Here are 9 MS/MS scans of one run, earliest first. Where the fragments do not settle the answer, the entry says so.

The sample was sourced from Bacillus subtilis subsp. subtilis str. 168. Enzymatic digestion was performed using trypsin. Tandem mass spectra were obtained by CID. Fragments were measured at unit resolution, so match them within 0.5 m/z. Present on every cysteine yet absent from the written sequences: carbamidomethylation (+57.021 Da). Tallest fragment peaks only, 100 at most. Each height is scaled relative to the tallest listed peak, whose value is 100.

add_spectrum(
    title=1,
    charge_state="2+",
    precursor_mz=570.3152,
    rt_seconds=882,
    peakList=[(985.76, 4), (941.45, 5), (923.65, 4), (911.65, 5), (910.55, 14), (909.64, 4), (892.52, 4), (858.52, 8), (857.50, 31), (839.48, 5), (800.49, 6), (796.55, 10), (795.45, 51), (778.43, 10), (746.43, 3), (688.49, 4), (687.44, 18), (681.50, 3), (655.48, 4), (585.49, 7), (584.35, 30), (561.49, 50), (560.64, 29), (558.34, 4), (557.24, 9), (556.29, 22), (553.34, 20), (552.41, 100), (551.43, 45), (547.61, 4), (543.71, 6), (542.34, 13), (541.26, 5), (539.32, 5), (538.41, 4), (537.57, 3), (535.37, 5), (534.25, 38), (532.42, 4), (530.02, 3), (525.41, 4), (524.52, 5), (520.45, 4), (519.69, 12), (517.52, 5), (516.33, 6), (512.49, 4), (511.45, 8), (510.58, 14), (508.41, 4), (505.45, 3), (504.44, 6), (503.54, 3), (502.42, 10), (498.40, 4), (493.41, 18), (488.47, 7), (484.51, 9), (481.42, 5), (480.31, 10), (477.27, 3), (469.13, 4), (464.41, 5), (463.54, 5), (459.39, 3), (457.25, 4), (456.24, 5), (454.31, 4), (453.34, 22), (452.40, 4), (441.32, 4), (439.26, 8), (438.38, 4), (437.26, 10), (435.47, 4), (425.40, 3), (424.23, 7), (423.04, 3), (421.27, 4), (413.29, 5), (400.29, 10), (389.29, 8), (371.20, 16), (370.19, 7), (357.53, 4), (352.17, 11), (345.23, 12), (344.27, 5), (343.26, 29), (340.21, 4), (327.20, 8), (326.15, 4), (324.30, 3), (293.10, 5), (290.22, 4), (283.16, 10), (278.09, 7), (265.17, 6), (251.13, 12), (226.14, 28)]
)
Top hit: not identified

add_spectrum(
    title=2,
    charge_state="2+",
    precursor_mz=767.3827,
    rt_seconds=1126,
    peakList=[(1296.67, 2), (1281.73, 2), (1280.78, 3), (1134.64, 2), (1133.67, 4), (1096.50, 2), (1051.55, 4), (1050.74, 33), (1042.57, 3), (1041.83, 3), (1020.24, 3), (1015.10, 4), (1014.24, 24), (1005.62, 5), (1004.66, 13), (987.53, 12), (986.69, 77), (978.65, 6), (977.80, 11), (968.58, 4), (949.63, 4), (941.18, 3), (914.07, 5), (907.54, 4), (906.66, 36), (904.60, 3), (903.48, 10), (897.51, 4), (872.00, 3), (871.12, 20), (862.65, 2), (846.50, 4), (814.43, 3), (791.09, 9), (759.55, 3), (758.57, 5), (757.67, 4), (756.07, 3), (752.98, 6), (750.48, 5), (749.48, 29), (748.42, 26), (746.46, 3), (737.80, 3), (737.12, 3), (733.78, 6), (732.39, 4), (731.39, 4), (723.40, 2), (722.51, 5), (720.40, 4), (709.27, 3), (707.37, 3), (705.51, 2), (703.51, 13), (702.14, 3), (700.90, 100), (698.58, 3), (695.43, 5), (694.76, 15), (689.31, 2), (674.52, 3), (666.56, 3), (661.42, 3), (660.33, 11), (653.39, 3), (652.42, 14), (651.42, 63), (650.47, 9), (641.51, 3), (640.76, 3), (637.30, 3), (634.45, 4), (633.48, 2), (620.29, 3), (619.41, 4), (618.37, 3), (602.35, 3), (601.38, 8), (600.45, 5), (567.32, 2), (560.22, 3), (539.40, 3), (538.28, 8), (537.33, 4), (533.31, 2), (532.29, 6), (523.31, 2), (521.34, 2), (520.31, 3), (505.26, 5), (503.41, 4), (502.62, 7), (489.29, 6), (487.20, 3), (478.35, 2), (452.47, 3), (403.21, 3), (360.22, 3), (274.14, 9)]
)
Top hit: no confident match

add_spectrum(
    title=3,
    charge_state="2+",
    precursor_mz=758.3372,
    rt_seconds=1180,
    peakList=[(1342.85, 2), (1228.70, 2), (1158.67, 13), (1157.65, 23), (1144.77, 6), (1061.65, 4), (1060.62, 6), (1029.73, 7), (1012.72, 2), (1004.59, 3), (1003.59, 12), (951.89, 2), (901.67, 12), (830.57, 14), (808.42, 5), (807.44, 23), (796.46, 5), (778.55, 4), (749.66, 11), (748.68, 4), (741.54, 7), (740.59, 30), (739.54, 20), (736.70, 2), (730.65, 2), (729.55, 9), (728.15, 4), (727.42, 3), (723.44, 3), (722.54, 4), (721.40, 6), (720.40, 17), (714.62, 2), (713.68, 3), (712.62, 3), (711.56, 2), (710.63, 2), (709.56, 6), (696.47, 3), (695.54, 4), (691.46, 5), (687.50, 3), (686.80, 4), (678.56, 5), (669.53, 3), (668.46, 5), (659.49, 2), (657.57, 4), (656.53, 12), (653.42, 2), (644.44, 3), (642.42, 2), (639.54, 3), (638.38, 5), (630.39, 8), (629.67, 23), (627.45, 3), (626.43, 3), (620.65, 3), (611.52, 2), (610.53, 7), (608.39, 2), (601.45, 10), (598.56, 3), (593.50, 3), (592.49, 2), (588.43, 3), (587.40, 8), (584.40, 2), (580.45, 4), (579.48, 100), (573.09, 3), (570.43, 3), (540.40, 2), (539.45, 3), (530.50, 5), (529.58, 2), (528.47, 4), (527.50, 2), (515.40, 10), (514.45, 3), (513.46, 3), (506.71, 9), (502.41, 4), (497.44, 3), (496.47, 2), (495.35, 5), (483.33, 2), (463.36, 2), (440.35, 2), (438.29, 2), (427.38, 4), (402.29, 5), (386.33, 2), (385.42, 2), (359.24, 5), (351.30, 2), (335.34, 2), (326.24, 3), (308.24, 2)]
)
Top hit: no confident match

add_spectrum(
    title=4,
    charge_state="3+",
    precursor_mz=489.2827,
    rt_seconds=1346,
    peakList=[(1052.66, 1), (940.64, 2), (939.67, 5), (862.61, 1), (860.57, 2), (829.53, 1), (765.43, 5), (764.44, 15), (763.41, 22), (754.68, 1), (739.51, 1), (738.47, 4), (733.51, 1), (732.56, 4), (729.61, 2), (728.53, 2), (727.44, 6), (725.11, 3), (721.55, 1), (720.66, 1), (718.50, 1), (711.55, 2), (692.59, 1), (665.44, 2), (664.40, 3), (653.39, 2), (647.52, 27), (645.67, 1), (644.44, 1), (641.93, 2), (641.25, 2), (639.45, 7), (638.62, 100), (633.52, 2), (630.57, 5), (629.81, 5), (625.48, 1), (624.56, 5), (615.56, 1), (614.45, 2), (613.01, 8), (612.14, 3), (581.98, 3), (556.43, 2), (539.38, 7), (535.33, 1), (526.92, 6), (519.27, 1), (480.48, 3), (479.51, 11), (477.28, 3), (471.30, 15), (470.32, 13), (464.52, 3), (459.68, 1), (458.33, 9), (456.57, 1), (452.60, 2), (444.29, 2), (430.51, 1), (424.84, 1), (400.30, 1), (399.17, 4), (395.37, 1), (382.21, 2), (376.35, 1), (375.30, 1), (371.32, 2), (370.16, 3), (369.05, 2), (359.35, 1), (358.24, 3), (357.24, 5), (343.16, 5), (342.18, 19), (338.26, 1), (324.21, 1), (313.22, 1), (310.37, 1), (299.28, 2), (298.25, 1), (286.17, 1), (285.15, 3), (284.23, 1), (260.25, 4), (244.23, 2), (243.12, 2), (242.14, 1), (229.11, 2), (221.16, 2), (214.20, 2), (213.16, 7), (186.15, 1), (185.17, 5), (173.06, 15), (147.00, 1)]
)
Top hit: no confident match

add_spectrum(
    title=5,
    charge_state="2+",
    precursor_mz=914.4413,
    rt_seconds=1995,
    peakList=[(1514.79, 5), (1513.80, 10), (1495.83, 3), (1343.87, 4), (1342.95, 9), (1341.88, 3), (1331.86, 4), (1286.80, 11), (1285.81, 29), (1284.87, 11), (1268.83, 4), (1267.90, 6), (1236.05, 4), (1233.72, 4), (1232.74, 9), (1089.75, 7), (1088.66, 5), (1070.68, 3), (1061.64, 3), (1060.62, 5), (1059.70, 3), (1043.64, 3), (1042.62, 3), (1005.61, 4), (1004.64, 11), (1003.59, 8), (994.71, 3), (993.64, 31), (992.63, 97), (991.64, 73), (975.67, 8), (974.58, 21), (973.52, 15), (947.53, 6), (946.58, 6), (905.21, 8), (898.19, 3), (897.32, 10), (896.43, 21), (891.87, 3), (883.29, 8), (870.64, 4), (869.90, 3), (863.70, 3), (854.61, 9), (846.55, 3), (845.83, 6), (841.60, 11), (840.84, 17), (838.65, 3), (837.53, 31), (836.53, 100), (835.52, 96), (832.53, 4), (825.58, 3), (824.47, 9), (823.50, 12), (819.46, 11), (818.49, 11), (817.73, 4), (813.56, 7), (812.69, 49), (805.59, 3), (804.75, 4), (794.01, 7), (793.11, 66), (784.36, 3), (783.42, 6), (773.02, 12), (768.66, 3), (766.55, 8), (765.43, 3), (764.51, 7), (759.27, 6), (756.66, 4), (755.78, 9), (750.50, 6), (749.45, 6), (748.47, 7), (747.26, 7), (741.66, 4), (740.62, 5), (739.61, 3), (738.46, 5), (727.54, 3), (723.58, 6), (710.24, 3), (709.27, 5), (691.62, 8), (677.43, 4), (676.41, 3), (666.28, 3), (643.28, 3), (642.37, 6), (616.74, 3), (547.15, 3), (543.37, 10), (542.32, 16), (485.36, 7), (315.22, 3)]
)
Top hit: no confident match

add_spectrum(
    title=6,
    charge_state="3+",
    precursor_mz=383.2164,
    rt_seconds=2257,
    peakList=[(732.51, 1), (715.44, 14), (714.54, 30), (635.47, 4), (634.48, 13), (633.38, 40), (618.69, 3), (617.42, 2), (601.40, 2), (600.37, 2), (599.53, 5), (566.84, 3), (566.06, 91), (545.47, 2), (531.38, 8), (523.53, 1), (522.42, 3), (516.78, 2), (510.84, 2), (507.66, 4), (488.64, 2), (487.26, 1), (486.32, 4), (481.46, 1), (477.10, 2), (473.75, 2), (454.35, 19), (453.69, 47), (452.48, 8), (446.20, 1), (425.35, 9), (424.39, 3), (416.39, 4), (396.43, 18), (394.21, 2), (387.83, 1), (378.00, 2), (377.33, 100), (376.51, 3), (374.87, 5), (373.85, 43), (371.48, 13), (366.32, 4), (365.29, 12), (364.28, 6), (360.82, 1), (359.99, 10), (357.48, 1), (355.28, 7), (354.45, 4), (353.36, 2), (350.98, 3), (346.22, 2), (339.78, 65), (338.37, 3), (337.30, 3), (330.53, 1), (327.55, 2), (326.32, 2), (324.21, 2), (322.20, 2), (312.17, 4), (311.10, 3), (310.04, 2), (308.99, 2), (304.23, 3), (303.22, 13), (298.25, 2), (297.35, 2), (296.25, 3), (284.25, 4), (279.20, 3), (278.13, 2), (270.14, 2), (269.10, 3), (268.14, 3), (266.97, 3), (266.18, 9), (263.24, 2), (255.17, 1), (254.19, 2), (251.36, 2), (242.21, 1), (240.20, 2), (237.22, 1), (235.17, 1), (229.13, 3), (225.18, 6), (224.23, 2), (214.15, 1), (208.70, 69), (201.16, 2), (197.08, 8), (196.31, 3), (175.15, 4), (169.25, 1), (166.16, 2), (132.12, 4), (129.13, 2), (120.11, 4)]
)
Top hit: QIDIFDIKR (85%); alternatively something unlisted (15%)
Intensity explained: 41%; Protein's organism: Bacillus subtilis; Residues the ladder does not order: Q1-I2
Peak annotations: 120.11: imm(F), 175.15: y1, 208.70: y3 2+, 266.18: y4 2+, 303.22: y2, 339.78: y5 2+, 377.33: precursor-H2O 3+, 396.43: y6 2+, 416.39: y3, 453.69: y7 2+, 531.38: y4

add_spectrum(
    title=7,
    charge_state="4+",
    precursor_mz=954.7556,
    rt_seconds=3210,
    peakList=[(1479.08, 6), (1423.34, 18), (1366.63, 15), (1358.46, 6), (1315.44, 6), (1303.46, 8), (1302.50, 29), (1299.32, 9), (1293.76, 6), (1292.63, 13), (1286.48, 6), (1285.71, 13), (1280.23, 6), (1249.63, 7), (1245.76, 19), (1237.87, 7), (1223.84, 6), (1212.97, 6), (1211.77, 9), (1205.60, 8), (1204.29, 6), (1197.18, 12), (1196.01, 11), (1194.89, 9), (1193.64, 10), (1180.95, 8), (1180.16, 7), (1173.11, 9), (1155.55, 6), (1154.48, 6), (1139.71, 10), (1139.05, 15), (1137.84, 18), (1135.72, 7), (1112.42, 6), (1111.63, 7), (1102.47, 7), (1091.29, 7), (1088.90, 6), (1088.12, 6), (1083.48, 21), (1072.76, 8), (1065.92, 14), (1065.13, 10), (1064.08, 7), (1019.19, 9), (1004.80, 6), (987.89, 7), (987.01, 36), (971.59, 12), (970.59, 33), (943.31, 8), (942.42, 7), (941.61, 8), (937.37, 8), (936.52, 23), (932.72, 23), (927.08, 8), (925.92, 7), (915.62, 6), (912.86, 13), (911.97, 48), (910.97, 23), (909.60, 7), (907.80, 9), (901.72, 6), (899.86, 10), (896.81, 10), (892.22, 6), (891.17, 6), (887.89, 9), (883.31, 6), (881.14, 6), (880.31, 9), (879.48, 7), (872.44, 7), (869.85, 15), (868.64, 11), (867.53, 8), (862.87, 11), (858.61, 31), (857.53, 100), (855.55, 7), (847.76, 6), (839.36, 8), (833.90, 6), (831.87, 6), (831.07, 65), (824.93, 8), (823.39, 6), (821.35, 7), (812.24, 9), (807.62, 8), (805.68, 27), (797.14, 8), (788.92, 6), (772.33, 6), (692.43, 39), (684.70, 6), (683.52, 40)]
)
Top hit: not identified

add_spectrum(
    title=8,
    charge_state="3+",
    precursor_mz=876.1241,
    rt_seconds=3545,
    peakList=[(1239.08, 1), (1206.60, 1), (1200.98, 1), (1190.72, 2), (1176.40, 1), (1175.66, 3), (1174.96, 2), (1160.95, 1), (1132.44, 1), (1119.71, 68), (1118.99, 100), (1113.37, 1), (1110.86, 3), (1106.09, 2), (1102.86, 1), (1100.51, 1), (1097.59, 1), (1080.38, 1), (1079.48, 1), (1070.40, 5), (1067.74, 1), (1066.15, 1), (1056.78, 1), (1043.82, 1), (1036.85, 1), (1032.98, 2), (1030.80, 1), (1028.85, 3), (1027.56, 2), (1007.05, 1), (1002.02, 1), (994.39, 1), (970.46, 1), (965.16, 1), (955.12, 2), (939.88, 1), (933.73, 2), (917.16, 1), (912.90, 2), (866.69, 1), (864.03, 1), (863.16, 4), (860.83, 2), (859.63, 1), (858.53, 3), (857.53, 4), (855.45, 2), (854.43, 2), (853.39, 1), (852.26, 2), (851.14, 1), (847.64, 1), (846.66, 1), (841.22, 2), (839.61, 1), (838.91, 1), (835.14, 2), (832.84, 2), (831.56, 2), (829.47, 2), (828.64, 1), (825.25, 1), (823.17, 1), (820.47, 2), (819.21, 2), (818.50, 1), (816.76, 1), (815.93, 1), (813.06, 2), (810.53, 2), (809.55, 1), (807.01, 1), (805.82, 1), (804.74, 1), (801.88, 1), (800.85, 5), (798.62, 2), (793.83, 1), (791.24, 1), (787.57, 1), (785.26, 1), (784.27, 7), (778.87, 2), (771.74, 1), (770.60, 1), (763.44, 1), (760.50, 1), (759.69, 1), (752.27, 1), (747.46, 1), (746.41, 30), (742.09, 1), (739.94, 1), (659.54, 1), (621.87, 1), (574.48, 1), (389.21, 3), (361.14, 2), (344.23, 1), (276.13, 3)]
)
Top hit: no peptide assigned

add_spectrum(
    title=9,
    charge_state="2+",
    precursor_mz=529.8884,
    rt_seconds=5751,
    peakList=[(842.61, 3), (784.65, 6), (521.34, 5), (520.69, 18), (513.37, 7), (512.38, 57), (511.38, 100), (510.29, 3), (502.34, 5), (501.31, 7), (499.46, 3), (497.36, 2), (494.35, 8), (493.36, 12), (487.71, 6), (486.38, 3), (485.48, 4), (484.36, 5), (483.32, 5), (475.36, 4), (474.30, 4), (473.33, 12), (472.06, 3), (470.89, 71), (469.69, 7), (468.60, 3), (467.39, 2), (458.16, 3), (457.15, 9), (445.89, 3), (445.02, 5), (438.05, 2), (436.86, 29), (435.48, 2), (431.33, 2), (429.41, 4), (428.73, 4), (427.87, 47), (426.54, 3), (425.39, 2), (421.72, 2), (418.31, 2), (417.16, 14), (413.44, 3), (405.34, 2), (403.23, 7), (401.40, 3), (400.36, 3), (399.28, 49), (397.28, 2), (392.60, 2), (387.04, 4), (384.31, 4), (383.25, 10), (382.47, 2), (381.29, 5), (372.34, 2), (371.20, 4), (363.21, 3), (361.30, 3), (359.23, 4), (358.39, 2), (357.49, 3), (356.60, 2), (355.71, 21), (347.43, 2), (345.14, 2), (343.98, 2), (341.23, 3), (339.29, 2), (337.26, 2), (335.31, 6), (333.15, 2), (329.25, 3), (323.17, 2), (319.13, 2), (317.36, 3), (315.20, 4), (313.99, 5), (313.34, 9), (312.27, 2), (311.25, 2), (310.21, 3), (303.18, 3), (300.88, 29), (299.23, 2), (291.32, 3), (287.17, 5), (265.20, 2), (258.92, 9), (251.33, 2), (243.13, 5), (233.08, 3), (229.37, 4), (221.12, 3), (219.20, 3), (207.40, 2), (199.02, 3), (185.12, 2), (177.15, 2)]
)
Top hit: unassigned